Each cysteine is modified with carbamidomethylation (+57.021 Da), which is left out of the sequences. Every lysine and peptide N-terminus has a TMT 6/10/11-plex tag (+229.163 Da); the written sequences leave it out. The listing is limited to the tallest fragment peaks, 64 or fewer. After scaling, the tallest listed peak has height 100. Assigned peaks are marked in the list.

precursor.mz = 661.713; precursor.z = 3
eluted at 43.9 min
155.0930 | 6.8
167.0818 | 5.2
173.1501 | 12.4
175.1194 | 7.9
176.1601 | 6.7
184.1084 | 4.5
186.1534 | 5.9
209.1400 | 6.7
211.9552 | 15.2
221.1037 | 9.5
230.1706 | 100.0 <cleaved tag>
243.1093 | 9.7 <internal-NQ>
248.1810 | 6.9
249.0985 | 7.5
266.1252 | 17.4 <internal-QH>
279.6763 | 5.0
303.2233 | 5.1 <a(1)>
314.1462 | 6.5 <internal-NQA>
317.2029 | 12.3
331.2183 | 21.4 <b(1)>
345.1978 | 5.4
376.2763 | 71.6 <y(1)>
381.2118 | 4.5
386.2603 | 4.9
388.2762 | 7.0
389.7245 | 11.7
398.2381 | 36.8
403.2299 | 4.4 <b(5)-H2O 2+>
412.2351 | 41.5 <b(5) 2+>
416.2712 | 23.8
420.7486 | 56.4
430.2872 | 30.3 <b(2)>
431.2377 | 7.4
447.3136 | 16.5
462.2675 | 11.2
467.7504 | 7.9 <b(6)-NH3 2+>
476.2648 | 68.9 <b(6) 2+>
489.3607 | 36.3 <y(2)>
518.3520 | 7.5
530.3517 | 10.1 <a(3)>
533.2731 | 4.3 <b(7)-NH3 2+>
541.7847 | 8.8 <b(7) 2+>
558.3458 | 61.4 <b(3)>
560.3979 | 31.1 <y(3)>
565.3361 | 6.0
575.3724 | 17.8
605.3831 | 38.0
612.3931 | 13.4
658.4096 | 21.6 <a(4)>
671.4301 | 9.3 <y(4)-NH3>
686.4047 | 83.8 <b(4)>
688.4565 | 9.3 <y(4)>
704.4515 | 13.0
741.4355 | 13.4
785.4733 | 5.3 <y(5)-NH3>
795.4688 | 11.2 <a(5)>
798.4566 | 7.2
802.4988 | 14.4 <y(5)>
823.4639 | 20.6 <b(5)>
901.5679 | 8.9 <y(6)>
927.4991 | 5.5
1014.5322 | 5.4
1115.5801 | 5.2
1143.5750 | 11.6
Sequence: TVQQHQMVNQALK
Estimated confidence: high
Theoretical neutral mass: 1982.1137 Da
Taxon: Mus musculus

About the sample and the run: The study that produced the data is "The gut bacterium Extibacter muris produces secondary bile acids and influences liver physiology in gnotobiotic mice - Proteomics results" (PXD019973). Biological source: Mus musculus. Sample details: material: liver. Digestion was done with trypsin. Acquired on Q Exactive HF.